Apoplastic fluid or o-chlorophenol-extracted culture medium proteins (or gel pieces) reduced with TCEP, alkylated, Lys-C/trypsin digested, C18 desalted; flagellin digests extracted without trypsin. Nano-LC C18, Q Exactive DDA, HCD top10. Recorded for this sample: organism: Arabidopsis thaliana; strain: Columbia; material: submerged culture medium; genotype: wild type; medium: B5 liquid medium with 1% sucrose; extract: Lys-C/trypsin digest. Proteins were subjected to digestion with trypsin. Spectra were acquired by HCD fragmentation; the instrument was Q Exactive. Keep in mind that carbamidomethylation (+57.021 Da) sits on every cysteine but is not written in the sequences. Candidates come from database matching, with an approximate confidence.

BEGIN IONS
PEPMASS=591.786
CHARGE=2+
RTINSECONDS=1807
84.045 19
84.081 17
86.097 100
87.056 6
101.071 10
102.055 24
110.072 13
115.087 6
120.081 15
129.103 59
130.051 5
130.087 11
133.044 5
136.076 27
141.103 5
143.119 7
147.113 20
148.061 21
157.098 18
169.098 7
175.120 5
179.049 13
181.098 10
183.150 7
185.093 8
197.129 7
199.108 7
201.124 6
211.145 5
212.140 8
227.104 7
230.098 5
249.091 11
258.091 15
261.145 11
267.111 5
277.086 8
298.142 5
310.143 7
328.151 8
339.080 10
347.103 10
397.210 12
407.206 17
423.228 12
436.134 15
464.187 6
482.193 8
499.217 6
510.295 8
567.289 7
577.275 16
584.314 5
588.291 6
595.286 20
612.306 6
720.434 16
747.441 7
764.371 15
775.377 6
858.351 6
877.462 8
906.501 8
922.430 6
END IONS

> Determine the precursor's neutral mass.
Evaluating 2 × (m/z − 1.00728) gives 1181.557 Da.

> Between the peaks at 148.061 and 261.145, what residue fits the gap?
The interval measures 113.084 and matches leucine or isoleucine (L/I), residue mass 113.084.

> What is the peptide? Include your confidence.
HEQSIPTELE, probability 99%

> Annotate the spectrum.
86.097 = immonium L/I, 102.055 = immonium E, 148.061 = y1+, 595.286 = b5+, 84.045 = immonium E-H2O, 577.275 = b5-H2O+, 110.072 = immonium H, 261.145 = y2+, 101.071 = immonium Q, 482.193 = b4+, 328.151 = int. PTE, 310.143 = int. PTE-H2O, 567.289 = a5+, 588.291 = y5+, 922.430 = b8+, 775.377 = b7-H2O+, 464.187 = b4-H2O+, 298.142 = b5++, 267.111 = b2+, 130.051 = y1-H2O+

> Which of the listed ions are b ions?
b2, b4, b5 and b8.

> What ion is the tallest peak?
That's immonium L/I at m/z 86.097, in other words the immonium ion of leucine or isoleucine.

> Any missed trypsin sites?
No, none.

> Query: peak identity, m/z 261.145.
The peak at m/z 261.145 is assigned to y2+, which represents the last 2 residues (LE), charge 1+.